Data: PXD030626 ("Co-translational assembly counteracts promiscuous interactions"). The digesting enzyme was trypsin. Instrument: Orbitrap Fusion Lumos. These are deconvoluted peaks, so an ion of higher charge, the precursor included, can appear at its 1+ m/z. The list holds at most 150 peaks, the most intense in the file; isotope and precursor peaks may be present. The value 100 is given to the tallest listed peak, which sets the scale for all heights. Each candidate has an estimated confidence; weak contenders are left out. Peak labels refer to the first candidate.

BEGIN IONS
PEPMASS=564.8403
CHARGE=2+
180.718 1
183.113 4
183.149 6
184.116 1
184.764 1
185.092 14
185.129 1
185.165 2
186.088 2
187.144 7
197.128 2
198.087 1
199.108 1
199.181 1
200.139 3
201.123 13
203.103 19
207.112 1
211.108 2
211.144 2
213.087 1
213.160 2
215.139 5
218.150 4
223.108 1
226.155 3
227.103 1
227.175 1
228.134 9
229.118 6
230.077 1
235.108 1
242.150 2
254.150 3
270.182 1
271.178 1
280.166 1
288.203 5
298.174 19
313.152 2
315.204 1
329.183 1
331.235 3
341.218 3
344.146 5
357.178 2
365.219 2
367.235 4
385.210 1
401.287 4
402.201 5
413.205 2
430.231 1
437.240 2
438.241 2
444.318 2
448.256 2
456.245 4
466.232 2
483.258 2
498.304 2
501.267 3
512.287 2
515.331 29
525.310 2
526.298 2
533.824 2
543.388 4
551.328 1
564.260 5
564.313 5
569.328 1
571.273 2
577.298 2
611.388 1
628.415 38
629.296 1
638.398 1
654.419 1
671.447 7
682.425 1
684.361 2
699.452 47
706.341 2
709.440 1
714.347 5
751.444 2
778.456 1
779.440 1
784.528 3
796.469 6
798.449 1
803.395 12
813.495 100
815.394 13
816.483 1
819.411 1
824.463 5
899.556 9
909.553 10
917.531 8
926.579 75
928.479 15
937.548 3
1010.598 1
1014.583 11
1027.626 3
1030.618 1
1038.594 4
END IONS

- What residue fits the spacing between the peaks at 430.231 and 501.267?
  Here the gap is 71.036, a match for alanine (A) with its residue mass of 71.037.

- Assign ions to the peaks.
  y2 288.20, y3 401.29, y4 515.33, y5 628.42, y6 699.45, y7 813.50, y8 926.58, y9 1027.63, b2 203.10, b4 430.23, b5 501.27, y2-NH3 271.18, y4-NH3 498.30, y5-NH3 611.39, y6-NH3 682.43, y7-NH3 796.47, y8-NH3 909.55, y9-NH3 1010.60, b2-H2O 185.09, b3-H2O 298.17, b4-NH3 413.21, b5-H2O 483.26, internal AI 185.13, internal NA 186.09, internal TL-CO 187.14, internal TL-H2O 197.13, internal LL-CO 199.18, internal LN-CO 200.14, internal TL 215.14, internal LL 227.18, internal LN 228.13, internal TLN 329.18, internal INL 341.22

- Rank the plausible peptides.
  1) TTLNAINLLR (prob. 0.99)

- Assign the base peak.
  mz=813.495; ion=y7; description=the last 7 residues (NAINLLR), charge 1+

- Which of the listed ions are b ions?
  b2, b4 and b5.